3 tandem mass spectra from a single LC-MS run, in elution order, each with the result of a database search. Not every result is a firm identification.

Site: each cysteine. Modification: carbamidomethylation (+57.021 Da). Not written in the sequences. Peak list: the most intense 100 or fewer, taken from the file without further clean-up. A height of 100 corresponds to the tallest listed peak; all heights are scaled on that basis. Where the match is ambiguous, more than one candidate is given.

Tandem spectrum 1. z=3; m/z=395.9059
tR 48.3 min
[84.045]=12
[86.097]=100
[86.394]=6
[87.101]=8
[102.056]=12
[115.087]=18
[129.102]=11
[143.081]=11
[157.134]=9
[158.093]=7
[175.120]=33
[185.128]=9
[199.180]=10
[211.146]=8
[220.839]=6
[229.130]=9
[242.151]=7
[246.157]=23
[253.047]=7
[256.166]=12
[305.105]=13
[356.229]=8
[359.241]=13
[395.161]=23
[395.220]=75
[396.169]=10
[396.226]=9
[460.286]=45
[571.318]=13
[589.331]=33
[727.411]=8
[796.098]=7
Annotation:
- 175.120: y1
- 246.157: y2
- 359.241: y3
- 460.286: y4
- 589.331: y5
- 143.081: b2
- 256.166: b3
- 158.093: y1-NH3
- 229.130: y2-NH3
- 571.318: y5-H2O
- 727.411: y7-H2O
- 115.087: a2
- 157.134: AL-CO internal
- 185.128: AL internal
- 242.151: LAG internal
- 84.045: E-H2O immonium
- 86.097: L/I immonium
- 102.056: E immonium
- 87.101: L/I immonium iso1
Possible sequences: {"AALLAGVETLAR via the M+1 peak": "near certain"}
Theoretical neutral mass: 1183.6925 Da; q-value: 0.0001; Source protein: Heat shock protein 60 (SMACR_02337, A0A8S8ZTK5); Measured neutral mass: 1184.696 Da (M+1 peak); Order not shown by the fragments: L4-V7

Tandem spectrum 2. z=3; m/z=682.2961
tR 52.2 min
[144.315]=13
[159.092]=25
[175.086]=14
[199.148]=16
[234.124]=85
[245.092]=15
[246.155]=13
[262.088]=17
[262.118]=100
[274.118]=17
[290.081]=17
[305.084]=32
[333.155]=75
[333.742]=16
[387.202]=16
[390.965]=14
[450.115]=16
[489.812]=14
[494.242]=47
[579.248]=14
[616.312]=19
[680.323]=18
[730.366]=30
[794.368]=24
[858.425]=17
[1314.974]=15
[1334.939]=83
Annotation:
- 246.155: y2
- 494.242: y4
- 680.323: y5
- 794.368: y6
- 262.118: b2
- 333.155: b3
- 730.366: y6-CH4SO
- 245.092: b2-NH3
- 234.124: a2
- 262.088: CE-CO internal
- 290.081: CE internal
- 450.115: CEC internal
- 159.092: W immonium
Possible sequences: {"NFAVGICECAQ(+0.98)NWTM(+15.99)AR": "toss-up", "NFAVGICECAQNWTM(+15.99)AR via the M+1 peak": "long shot"}
Source protein: GMP synthase [glutamine-hydrolyzing] (SMACR_09163, A0A8S8ZY63); Measured neutral mass: 2043.866 Da

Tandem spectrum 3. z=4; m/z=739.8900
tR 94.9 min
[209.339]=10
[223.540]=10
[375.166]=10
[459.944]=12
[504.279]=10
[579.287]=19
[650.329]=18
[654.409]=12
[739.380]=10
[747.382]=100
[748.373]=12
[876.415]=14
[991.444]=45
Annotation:
- 579.287: y5
- 650.329: y6
- 747.382: y7
- 876.415: y8
- 991.444: y9
- 654.409: b6
Possible sequences: {"SIVQLLYETSLLVSGFTIDEPAGFAER via the M+1 peak": "toss-up"}
Measured neutral mass: 2955.531 Da (M+1 peak)

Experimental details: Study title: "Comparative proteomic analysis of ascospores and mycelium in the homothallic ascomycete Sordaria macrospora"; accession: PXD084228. Sampled organism(s): Sordaria macrospora. Sample details: genotype: wild type; medium: SWG medium. Peptides were produced with trypsin as the protease. Note that the data were acquired on Q Exactive HF with HCD fragmentation.